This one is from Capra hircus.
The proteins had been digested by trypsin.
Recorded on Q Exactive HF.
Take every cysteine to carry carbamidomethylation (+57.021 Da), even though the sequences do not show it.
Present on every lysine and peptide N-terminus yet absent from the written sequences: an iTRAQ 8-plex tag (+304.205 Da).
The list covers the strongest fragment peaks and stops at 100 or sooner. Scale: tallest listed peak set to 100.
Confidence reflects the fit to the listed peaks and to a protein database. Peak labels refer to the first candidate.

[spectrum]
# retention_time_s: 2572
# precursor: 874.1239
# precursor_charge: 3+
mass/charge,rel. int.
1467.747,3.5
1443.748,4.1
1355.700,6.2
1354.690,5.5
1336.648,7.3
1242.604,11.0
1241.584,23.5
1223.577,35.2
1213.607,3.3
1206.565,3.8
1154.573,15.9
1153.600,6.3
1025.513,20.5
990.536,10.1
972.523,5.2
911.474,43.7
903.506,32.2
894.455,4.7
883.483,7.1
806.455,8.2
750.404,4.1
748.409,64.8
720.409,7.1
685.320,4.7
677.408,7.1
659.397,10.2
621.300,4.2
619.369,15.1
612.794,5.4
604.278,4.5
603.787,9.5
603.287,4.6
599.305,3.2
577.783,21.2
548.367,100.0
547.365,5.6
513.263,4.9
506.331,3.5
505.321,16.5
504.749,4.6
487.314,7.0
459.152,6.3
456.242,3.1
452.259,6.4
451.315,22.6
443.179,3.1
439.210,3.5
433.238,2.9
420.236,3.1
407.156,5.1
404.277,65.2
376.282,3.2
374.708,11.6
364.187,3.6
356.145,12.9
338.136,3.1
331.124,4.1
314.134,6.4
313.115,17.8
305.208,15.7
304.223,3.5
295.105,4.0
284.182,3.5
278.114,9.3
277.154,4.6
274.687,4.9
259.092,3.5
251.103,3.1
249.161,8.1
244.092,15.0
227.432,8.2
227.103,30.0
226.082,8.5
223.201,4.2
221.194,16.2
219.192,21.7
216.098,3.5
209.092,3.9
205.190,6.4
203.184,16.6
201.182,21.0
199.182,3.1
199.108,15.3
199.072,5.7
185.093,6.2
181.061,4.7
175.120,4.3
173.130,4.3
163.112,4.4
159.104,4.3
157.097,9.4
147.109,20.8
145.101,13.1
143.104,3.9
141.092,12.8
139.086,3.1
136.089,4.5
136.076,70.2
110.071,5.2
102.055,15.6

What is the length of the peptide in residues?
Residues: 17.

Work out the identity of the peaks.
451.315	y1 +K
548.367	y2 +P
274.687	y2++
677.408	y3 +E
806.455	y4 +E
903.506	y5 +P
452.259	y5++
990.536	y6 +S
1153.600	y7 +Y
404.277	b1 +V
505.321	b2 +T
619.369	b3 +N
748.409	b4 +E
911.474	b5 +Y
1025.513	b6 +N
1154.573	b7 +E
1241.584	b8 +S
1354.690	b9 +L
1467.747	b10 +L
659.397	y3-H2O
972.523	y6-H2O
487.314	b2-H2O
894.455	b5-NH3
1223.577	b8-H2O
1336.648	b9-H2O
376.282	a1
883.483	a5
157.097	internal-SP-CO
185.093	internal-SP
199.108	internal-PE-CO
209.092	internal-PE-H2O
216.098	internal-TN
226.082	internal-NE-H2O
227.103	internal-PE
244.092	internal-NE
249.161	internal-LY-CO
251.103	internal-YS
259.092	internal-EE
277.154	internal-LY
278.114	internal-YN
313.115	internal-NES-H2O
314.134	internal-SPE
331.124	internal-NES
338.136	internal-PEE-H2O
356.145	internal-PEE
364.187	internal-LYS
407.156	internal-NEY
102.055	imm(E)
136.076	imm(Y)
305.208	whole tag
1355.700	b9 isotope

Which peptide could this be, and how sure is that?
VTNEYNESLLYSPEEPK [very high]

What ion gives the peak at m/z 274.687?
The peak at m/z 274.687 is assigned to y2++, which represents the last 2 residues (PK), charge 2+.

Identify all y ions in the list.
y1, y2, y3, y4, y5, y6 and y7.

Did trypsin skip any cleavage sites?
It has none.

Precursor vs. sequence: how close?
A theoretical m/z of 874.1249 puts the error at -1.2 ppm.